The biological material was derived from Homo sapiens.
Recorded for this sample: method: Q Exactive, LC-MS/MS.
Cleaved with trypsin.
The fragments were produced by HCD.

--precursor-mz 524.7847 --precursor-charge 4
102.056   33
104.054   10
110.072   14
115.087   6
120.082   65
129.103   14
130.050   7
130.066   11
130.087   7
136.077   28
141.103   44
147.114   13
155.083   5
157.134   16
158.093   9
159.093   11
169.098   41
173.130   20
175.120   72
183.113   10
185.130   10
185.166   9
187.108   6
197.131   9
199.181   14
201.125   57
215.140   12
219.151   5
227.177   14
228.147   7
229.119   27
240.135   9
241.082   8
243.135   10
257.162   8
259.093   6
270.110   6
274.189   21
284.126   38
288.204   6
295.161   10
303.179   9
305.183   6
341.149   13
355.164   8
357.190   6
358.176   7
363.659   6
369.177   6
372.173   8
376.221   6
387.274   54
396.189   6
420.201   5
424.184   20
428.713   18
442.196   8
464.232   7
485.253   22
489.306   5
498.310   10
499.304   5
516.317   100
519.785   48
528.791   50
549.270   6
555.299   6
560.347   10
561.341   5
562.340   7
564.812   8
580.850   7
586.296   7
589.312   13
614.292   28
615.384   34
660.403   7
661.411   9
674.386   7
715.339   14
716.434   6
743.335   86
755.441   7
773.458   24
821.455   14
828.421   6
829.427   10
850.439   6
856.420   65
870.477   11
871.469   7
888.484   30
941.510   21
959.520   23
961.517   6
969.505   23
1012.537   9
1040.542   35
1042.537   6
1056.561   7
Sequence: AREQEELLAPADGTVELVR, probability 0.99
Modified residues: none
Elemental formula: C89H150N26O32
Monoisotopic mass: 2095.0909 Da
Precursor error: +8.9 ppm
Protein match: Thymidine phosphorylase (TYMP, P19971)
Observed mass: 2095.110 Da
Ion assignments: 102.06 E immonium, 141.10 int. AP-CO, 157.13 int. LA-CO, 158.09 y1-NH3, 169.10 int. AP, 173.13 int. TV-CO, 175.12 y1, 183.11 int. TV-H2O, 185.13 int. LA, 199.18 int. LL-CO, 201.13 int. TV, 215.14 int. EL-CO, 227.18 int. LL, 228.15 b2, 229.12 int. VE, 240.14 int. APA, 241.08 int. EE-H2O, 243.14 int. EL, 257.16 y2-NH3, 259.09 int. EE, 274.19 y2, 284.13 int. PAD, 341.15 int. PADG, 355.16 int. APAD, 357.19 b3, 363.66 b6-NH3²⁺, 372.17 b6²⁺, 387.27 y3, 420.20 b7-NH3²⁺, 428.71 b7²⁺, 442.20 int. PADGT, 485.25 b4, 498.31 y4-H2O, 516.32 y4, 519.79 y10-H2O²⁺, 528.79 y10²⁺, 555.30 y11-H2O²⁺, 586.30 a5, 614.29 b5, 615.38 y5, 715.34 a6, 716.43 y6, 743.34 b6, 755.44 y7-H2O, 773.46 y7, 828.42 a7, 856.42 b7, 888.48 y8, 941.51 y9-H2O, 959.52 y9, 969.51 b8, 1040.54 b9